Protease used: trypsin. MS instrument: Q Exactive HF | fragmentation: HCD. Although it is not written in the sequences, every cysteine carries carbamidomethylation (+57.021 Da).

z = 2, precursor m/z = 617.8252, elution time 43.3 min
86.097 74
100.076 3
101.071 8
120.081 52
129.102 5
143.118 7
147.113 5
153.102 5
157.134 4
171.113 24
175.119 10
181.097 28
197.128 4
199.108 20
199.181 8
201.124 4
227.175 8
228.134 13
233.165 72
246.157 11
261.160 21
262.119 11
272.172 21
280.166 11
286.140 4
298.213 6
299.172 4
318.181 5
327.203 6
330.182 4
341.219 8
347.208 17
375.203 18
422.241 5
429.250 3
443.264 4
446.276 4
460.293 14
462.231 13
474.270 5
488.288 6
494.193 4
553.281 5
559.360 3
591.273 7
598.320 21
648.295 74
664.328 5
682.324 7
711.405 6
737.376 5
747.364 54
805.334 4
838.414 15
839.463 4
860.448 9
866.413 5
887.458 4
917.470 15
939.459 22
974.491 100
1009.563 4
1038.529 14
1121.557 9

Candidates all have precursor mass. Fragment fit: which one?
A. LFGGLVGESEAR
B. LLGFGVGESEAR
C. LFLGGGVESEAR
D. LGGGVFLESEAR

Select A (LFGGLVGESEAR). b and y ions matched in the spectrum: 14 for A, 11 for B, 11 for C and 9 for D.

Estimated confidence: confident
Fragment annotation: 175.119 [y1]; 246.157 [y2]; 462.231 [y4]; 591.273 [y5]; 648.295 [y6]; 747.364 [y7]; 917.470 [y9]; 974.491 [y10]; 1121.557 [y11]; 261.160 [b2]; 318.181 [b3]; 375.203 [b4]; 488.288 [b5]; 860.448 [b9]; 233.165 [a2]; 347.208 [a4]; 460.293 [a5]; 143.118 [int. GL-CO]; 171.113 [int. GL]; 228.134 [int. GGL]; 262.119 [int. FGG]; 286.140 [int. VGE]; 327.203 [int. GGLV]; 86.097 [immonium L/I]; 120.081 [immonium F]
Probable co-eluting peptide: LLAVQIPPAGEK [z=2] - 147.113 [y1]; 227.175 [b2]; 298.213 [b3]; 598.320 [y6]; 711.405 [y7]; 839.463 [y8]; 1009.563 [y10]